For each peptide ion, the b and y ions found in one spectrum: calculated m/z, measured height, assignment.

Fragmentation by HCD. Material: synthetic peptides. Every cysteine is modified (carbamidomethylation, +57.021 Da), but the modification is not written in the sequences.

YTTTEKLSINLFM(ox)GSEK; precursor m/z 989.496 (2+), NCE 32
• 147.113 = 26 "y1"
• 265.118 = 41 "b2"
• 276.155 = 21 "y2"
• 363.187 = 24 "y3"
• 420.209 = 62 "y4"
• 467.214 = 3 "b4"
• 567.244 = 41 "y5"
• 576.301 = 3 "b10++"
• 596.256 = 29 "b5"
• 691.871 = 15 "y12++"
• 714.313 = 38 "y6"
• 724.351 = 26 "b6"
• 756.392 = 6 "y13++"
• 806.916 = 12 "y14++"
• 827.397 = 18 "y7"
• 837.435 = 68 "b7"
• 857.440 = 29 "y15++"
• 907.964 = 6 "y16++"
• 924.467 = 24 "b8"
• 941.440 = 56 "y8"
• 1037.551 = 15 "b9"
• 1054.524 = 29 "y9"
• 1141.556 = 100 "y10"
• 1151.594 = 6 "b10"
• 1254.640 = 62 "y11"
• 1264.678 = 15 "b11"
• 1382.735 = 21 "y12"
• 1511.777 = 6 "y13"

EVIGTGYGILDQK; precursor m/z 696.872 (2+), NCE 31
• 147.113 = 8 "y1"
• 229.118 = 80 "b2"
• 275.171 = 23 "y2"
• 342.202 = 7 "b3"
• 390.198 = 26 "y3"
• 399.224 = 6 "b4"
• 497.764 = 5 "y9++"
• 503.282 = 33 "y4"
• 582.817 = 7 "y11++"
• 616.366 = 7 "y5"
• 673.388 = 41 "y6"
• 777.378 = 7 "b8"
• 836.451 = 18 "y7"
• 890.462 = 7 "b9"
• 893.473 = 64 "y8"
• 994.520 = 28 "y9"
• 1051.542 = 100 "y10"
• 1164.626 = 33 "y11"

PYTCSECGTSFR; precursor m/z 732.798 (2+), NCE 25
• 175.119 = 5 "y1"
• 261.123 = 45 "b2"
• 322.187 = 3 "y2"
• 362.171 = 23 "b3"
• 409.219 = 8 "y3"
• 510.267 = 3 "y4"
• 522.202 = 7 "b4"
• 552.216 = 6 "y9++"
• 567.289 = 11 "y5"
• 602.740 = 13 "y10++"
• 609.234 = 3 "b5"
• 684.271 = 12 "y11++"
• 727.319 = 24 "y6"
• 738.276 = 6 "b6"
• 856.362 = 14 "y7"
• 898.307 = 3 "b7"
• 943.394 = 37 "y8"
• 1056.376 = 2 "b9"
• 1103.424 = 42 "y9"
• 1204.472 = 100 "y10"
• 1367.536 = 19 "y11"

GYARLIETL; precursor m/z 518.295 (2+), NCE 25
• 132.102 = 37 "y1"
• 221.092 = 6 "b2"
• 233.150 = 61 "y2"
• 337.703 = 2 "b6++"
• 362.192 = 9 "y3"
• 402.224 = 7 "b7++"
• 448.230 = 5 "b4"
• 452.748 = 18 "b8++"
• 561.314 = 9 "b5"
• 674.398 = 55 "b6"
• 744.461 = 4 "y6"
• 803.441 = 100 "b7"
• 815.499 = 18 "y7"
• 904.489 = 51 "b8"

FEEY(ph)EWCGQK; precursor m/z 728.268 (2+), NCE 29
• 147.113 = 40 "y1"
• 277.118 = 78 "b2"
• 332.193 = 56 "y3"
• 406.161 = 10 "b3"
• 492.223 = 69 "y4"
• 649.191 = 8 "b4"
• 678.303 = 59 "y5"
• 807.345 = 37 "y6"
• 1050.375 = 72 "y7"
• 1179.418 = 100 "y8"
• 1308.460 = 10 "y9"

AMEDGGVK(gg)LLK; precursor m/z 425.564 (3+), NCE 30
• 147.113 = 94 "y1"
• 187.144 = 3 "y3++"
• 203.085 = 39 "b2"
• 260.197 = 61 "y2"
• 308.213 = 3 "y4++"
• 332.127 = 4 "b3"
• 357.747 = 15 "y5++"
• 373.281 = 47 "y3"
• 386.258 = 18 "y6++"
• 414.769 = 10 "y7++"
• 447.154 = 3 "b4"
• 472.282 = 9 "y8++"
• 536.803 = 5 "y9++"
• 561.197 = 6 "b6"
• 602.324 = 7 "y10++"
• 615.419 = 100 "y4"
• 660.266 = 3 "b7"
• 714.487 = 20 "y5"
• 771.509 = 24 "y6"
• 828.530 = 49 "y7"
• 902.404 = 2 "b8"
• 943.557 = 44 "y8"
• 1072.600 = 14 "y9"

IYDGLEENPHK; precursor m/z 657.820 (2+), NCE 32
• 147.113 = 8 "y1"
• 277.155 = 24 "b2"
• 284.172 = 13 "y2"
• 381.224 = 47 "y3"
• 392.182 = 10 "b3"
• 433.722 = 2 "y7++"
• 449.203 = 10 "b4"
• 462.233 = 7 "y8++"
• 495.267 = 12 "y4"
• 519.746 = 11 "y9++"
• 562.287 = 2 "b5"
• 601.278 = 18 "y10++"
• 624.310 = 19 "y5"
• 753.353 = 41 "y6"
• 866.437 = 12 "y7"
• 923.458 = 45 "y8"
• 934.415 = 1 "b8"
• 1038.485 = 100 "y9"
• 1201.548 = 26 "y10"

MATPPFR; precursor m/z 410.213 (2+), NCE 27
• 175.119 = 6 "y1"
• 203.085 = 39 "b2"
• 258.650 = 49 "y4++"
• 304.133 = 17 "b3"
• 309.174 = 9 "y5++"
• 322.187 = 3 "y2"
• 419.240 = 48 "y3"
• 516.293 = 100 "y4"
• 617.341 = 53 "y5"
• 688.378 = 42 "y6"